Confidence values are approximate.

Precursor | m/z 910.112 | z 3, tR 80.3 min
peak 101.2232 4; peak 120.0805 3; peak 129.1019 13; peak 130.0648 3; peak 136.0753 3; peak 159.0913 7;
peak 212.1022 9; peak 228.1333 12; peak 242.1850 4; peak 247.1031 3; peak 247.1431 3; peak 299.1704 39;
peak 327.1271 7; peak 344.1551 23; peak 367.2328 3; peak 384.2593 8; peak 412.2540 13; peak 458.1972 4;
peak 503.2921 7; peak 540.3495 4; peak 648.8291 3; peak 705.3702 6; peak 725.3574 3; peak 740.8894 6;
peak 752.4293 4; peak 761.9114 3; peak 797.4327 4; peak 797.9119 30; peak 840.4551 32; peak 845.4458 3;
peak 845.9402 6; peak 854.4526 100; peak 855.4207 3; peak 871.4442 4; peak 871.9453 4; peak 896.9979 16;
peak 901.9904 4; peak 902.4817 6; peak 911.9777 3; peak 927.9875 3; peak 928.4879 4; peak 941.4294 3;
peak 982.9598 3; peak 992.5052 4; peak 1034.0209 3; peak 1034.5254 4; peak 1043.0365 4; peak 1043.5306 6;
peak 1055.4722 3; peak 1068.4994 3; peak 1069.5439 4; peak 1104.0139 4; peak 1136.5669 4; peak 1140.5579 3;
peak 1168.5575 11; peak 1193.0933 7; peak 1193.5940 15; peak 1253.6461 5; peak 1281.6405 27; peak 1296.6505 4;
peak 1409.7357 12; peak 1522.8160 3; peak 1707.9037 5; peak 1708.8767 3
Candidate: LNALKPDNRIESEGGFIETWNPNN, high, 99%
Mods: none | Calculated monoisotopic mass: 2727.3253 Da | Bonds covered: 14 of 23 | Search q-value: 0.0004 | Measured neutral mass: 2727.314 Da | Termini: one end was not made by the enzyme | Order not fixed by the main ion series: L1-N2, P6-D7, N8-E13
Fragment ions: [(120.0805, "immonium F"), (159.0913, "immonium W"), (228.1333, "b2"), (247.1031, "y2"), (299.1704, "b3"), (327.1271, "y3-17"), (344.1551, "y3"), (384.2593, "a4"), (412.2540, "b4"), (458.1972, "y4"), (540.3495, "b5"), (725.3574, "internal PDNRIE"), (740.8894, "b13^2"), (752.4293, "b7"), (797.9119, "b15^2"), (871.4442, "b16^2"), (871.9453, "b16^2 iso1"), (927.9875, "b17^2"), (928.4879, "b17^2 iso1"), (992.5052, "b18^2"), (1034.0209, "b19-18^2"), (1034.5254, "b19-17^2"), (1043.0365, "b19^2"), (1043.5306, "b19^2 iso1"), (1193.0933, "b21^2"), (1193.5940, "b21^2 iso1")]

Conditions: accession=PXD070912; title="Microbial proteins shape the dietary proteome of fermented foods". Conditions of this sample: material: tempeh; extract: SDS lysate, S-Trap tryptic peptides. Peptides were generated by digestion with trypsin. Acquisition: HCD on Orbitrap Exploris 480.